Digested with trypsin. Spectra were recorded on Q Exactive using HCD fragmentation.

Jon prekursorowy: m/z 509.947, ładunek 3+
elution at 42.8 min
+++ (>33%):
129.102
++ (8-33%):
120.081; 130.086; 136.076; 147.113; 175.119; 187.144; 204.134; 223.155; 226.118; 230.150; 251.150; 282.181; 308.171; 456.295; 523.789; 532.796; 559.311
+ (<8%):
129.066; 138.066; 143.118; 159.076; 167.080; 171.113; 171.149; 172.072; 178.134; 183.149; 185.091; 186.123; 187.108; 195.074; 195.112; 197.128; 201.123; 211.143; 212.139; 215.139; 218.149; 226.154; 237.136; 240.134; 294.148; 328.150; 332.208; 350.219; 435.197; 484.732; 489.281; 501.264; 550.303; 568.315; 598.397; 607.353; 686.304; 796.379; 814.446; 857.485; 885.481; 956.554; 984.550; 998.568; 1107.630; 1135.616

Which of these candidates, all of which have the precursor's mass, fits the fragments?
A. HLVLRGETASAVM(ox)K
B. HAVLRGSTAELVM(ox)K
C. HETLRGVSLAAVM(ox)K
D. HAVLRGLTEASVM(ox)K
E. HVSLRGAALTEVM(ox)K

Choice A (HLVLRGETASAVM(ox)K). How many b and y ions match? 8 for A, 5 for B, 5 for C, 6 for D and 5 for E.

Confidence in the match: 99%
Interpreted peaks:
- 129.10: y1-18
- 130.09: y1-17
- 147.11: y1
- 223.16: a2
- 230.15: y2-64
- 251.15: b2
- 294.15: y2
- 332.21: b3-18
- 350.22: b3
- 489.28: b9^2+
- 523.79: b10-18^2+
- 532.80: b10^2+
- 559.31: b11-18^2+
- 568.32: b11^2+
- 1107.63: a11
- 1135.62: b11